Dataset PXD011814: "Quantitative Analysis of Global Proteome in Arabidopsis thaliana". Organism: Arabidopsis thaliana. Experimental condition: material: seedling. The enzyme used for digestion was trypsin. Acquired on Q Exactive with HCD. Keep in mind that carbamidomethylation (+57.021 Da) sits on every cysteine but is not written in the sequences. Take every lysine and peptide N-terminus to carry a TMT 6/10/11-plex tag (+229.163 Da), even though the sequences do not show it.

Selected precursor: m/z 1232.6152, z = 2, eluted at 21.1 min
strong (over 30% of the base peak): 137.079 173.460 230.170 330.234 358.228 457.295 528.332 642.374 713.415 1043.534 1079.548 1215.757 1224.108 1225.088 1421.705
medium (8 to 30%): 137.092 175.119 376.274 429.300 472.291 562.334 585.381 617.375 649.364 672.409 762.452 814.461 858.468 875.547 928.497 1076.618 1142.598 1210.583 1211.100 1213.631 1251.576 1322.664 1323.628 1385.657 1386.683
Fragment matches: b1+ (358.228), y10+ (1079.548), b2+ (457.295), p-NH3++ (1224.108), whole tag (230.170), b4+ (642.374), b8+ (1043.534), b3+ (528.332), y14+ (1421.705), b5+ (713.415), a1+ (330.234), a2+ (429.300), b9+ (1142.598), y1+ (175.119), b10+ (1213.631), b7+ (928.497), b6+ (814.461)
Match: QVANATNDVAGDGTTCATVLTR
Assignment confidence: 99%
Other contenders: none close
Mods: only the fixed ones | Elemental formula: C97[13C]4H171N30[15N]O38S | Monoisotopic mass: 2463.2227 Da | Backbone bonds with an ion: 12 of 21 | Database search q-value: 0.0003 | Neutral mass: 2463.216 Da | Residues the ladder does not order: G11-D12, G13-T21